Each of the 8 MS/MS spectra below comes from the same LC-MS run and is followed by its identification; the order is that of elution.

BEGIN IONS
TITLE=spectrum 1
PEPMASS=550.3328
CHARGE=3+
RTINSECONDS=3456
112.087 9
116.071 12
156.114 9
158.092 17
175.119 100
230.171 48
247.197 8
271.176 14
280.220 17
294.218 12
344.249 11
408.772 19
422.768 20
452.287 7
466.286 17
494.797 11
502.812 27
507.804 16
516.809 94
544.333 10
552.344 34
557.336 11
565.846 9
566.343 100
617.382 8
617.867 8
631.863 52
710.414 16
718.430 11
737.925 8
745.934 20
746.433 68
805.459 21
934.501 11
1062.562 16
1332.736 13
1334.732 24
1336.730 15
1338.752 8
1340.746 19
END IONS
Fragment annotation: immonium R-NH3 = 112.087, y1-NH3 = 158.092, y1 = 175.119, tag ion = 230.171, y2-NH3 = 271.176, b1++ = 294.218, b3++ = 422.768, b4++ = 466.286, b5-H2O++ = 507.804, b5++ = 516.809, precursor-H2O+++ = 544.333, b6-H2O++ = 557.336, b6++ = 566.343, y5 = 617.382, b7++ = 631.863, y6 = 718.430, y7 = 805.459, y8 = 934.501, y9 = 1062.562
Plausible peptides:
1. (+229.16)-K(+229.16)QESTVMVLR | very strong, 99%
Modifications: a TMT 6/10/11-plex tag on the N-terminus and a TMT 6/10/11-plex tag on K1 | Precursor mass error: +1.1 ppm | Measured neutral mass: 1647.977 Da

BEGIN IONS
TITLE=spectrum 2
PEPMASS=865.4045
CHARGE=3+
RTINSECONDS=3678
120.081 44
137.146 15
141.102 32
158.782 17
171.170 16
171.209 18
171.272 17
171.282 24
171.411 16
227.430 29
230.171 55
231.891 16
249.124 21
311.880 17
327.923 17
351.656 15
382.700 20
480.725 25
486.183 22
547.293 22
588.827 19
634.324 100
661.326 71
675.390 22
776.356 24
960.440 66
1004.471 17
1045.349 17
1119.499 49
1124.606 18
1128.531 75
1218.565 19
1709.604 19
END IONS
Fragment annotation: immonium F = 120.081, tag ion = 230.171, int(FT) = 249.124, y9++ = 480.725, int(PGTDD) = 486.183, b3 = 547.293, b4 = 634.324, y6 = 661.326, y7 = 776.356, y9 = 960.440, b8 = 1004.471, b9 = 1119.499, y11 = 1128.531, b10 = 1218.565
Plausible peptides:
1. (+229.16)-ETSSPGTDDVFTPAPSDSPSSQR | strong, 90%
Modifications: a TMT 6/10/11-plex tag on the N-terminus | Precursor mass error: -2.5 ppm | Measured neutral mass: 2593.192 Da

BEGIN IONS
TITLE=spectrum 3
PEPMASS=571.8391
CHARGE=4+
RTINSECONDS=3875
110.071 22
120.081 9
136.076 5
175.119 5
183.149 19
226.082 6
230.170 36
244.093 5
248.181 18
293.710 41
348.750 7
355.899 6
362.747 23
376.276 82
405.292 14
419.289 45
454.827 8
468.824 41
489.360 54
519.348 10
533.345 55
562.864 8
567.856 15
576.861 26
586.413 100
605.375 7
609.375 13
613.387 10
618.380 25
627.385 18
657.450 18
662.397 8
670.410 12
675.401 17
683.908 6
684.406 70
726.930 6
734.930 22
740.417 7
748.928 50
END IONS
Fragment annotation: immonium H = 110.071, int(NE-H2O) = 226.082, tag ion = 230.170, int(NE) = 244.093, y3++ = 293.710, b5+++ = 355.899, b2++ = 362.747, y1 = 376.276, b3++ = 419.289, b4++ = 468.824, y2 = 489.360, b5++ = 533.345, b6-H2O++ = 567.856, b6++ = 576.861, y3 = 586.413, b7-H2O++ = 618.380, b7++ = 627.385, y4 = 657.450, b8-H2O++ = 675.401, b8++ = 684.406, b9-NH3++ = 740.417, b9++ = 748.928
Plausible peptides:
1. (+229.16)-K(+229.16)HLVESTNEMAPLK(+229.16) | very strong, 99%
Modifications: a TMT 6/10/11-plex tag on the N-terminus, a TMT 6/10/11-plex tag on K1 and a TMT 6/10/11-plex tag on K14 | Precursor mass error: +1.9 ppm | Measured neutral mass: 2283.327 Da

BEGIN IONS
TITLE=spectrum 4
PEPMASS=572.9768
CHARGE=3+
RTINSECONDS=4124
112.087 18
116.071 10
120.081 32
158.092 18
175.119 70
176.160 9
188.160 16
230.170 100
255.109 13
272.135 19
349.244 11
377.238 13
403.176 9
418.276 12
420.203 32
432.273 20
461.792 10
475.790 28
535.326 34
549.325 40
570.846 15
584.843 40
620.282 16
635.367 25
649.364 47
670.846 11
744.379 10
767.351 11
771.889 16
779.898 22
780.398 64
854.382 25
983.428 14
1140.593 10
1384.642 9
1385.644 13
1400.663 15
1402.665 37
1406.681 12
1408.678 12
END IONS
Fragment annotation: immonium R-NH3 = 112.087, immonium F = 120.081, y1-NH3 = 158.092, y1 = 175.119, tag ion = 230.170, y2-NH3 = 272.135, a1 = 349.244, b1 = 377.238, y3-NH3 = 403.176, y3 = 420.203, b3++ = 432.273, b4++ = 475.790, b5++ = 549.325, b6++ = 584.843, y5 = 620.282, b7++ = 649.364, y9++ = 670.846, y6 = 767.351, y7 = 854.382, y8 = 983.428
Plausible peptides:
1. (+229.16)-FK(+229.16)ESFAEMNR | very strong, 99%
Modifications: a TMT 6/10/11-plex tag on the N-terminus and a TMT 6/10/11-plex tag on K2 | Precursor mass error: +0.9 ppm | Measured neutral mass: 1715.909 Da

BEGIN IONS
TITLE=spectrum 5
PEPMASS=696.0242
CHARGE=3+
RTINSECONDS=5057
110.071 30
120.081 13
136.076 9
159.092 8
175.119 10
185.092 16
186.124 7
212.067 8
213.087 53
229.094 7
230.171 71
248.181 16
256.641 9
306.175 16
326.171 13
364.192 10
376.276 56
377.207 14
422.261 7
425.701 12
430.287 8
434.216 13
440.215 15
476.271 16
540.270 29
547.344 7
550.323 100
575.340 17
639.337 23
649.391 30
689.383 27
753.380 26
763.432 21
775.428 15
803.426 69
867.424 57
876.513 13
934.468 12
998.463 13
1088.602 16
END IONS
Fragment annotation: immonium Y = 136.076, int(PD-CO) = 185.092, int(PD) = 213.087, int(NN) = 229.094, tag ion = 230.171, int(PDL) = 326.171, y1 = 376.276, b1 = 377.207, int(PDLN) = 440.215, b2-CH4SO = 476.271, b2 = 540.270, y2 = 550.323, b3-CH4SO = 575.340, b3 = 639.337, y3 = 649.391, b4-CH4SO = 689.383, b4 = 753.380, y4 = 763.432, b5-CH4SO = 803.426, b5 = 867.424, y5 = 876.513, b6-CH4SO = 934.468, b6 = 998.463, y7 = 1088.602
Plausible peptides:
1. [+229.1629]-M[+15.9949]YVNNMPDLNVC[+71.0371]K[+229.1629] | strong, 90%
Measured neutral mass: 2085.051 Da

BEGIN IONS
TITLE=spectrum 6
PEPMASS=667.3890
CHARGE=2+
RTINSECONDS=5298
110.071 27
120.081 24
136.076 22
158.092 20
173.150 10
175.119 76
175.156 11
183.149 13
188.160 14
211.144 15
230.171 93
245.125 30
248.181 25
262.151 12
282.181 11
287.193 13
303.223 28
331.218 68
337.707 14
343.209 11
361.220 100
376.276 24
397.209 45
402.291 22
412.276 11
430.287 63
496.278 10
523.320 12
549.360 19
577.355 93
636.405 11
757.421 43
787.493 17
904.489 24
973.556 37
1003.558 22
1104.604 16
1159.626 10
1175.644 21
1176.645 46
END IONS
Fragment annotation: immonium F = 120.081, y1-NH3 = 158.092, y1 = 175.119, int(PL-CO) = 183.149, int(PL) = 211.144, tag ion = 230.171, y2-NH3 = 245.125, y2 = 262.151, int(PLA) = 282.181, a1 = 303.223, b1 = 331.218, y3-H2O = 343.209, y3 = 361.220, int(PLAD) = 397.209, a2 = 402.291, b2-H2O = 412.276, b2 = 430.287, int(PLADV) = 496.278, a3 = 549.360, b3 = 577.355, y7 = 757.421, b5 = 787.493, y8 = 904.489, b7 = 973.556, y9 = 1003.558
Plausible peptides:
1. (+229.16)-TVFPLADVSR | very strong, 99%
Modifications: a TMT 6/10/11-plex tag on the N-terminus | Precursor mass error: +2.3 ppm | Measured neutral mass: 1332.763 Da

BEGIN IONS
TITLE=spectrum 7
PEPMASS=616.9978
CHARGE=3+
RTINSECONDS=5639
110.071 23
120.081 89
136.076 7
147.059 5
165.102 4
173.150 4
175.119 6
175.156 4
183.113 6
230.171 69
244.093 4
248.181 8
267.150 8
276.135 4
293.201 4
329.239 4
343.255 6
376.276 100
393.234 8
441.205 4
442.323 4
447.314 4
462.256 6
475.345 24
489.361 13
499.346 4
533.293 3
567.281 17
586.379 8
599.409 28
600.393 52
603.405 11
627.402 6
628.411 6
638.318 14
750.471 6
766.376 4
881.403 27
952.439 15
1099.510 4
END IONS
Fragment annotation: immonium F = 120.081, immonium Y = 136.076, tag ion = 230.171, int(QD) = 244.093, int(FQ) = 276.135, y1 = 376.276, b1 = 393.234, y2 = 475.345, b2 = 567.281, y3-NH3 = 586.379, y3 = 603.405, b3 = 638.318, y4 = 750.471, b4 = 766.376, b5 = 881.403, b6 = 952.439, b7 = 1099.510
Plausible peptides:
1. [+229.1629]-YC[+71.0371]AQDAFFQVK[+229.1629] | strong, 90%
Measured neutral mass: 1847.972 Da

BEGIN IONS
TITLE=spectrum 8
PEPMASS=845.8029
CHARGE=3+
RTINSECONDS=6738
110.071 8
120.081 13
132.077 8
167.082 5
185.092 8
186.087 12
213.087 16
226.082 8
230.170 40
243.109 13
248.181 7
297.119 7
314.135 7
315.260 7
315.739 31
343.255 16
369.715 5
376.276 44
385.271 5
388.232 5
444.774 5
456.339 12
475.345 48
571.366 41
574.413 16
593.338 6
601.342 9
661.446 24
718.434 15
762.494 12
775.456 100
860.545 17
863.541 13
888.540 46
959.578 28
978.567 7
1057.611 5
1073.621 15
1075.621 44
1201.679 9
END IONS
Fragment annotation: immonium F = 120.081, int(PD-CO) = 185.092, int(AN) = 186.087, int(PD) = 213.087, tag ion = 230.170, int(NQ) = 243.109, int(PDT) = 314.135, a1 = 315.260, b1 = 343.255, y1 = 376.276, b2 = 456.339, y2 = 475.345, b3 = 571.366, y3 = 574.413, y9-H2O++ = 593.338, y4 = 661.446, b4 = 718.434, y5 = 762.494, b5 = 775.456, a6 = 860.545, y6 = 863.541, b6 = 888.540, b7 = 959.578, y7 = 978.567, y8-H2O = 1057.611, b8 = 1073.621, y8 = 1075.621, b9 = 1201.679
Plausible peptides:
1. (+229.16)-LIDFGIANQMQPDTTSVVK(+229.16) | very strong, 99%
Modifications: a TMT 6/10/11-plex tag on the N-terminus and a TMT 6/10/11-plex tag on K19 | Precursor mass error: +1.9 ppm | Measured neutral mass: 2534.387 Da

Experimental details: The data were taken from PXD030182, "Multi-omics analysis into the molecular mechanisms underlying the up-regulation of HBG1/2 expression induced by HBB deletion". Species: Homo sapiens. The study asks how homozygous knockout of HBB in the human erythroid progenitor cell line HUDEP2 leads to up-regulation of HBG1/2 (fetal globin). Wild-type and HBB-knockout cells (three biological replicates each) were compared by ATAC-seq, RNA-seq, TMT-labelled proteomics and TiO2-enriched phosphoproteomics. Sample conditions: strain: HUDEP2; material: cells; mixed conditions: wild type and HBB knockout. The digest was prepared with trypsin. Instrument: LTQ Orbitrap; fragmentation: HCD.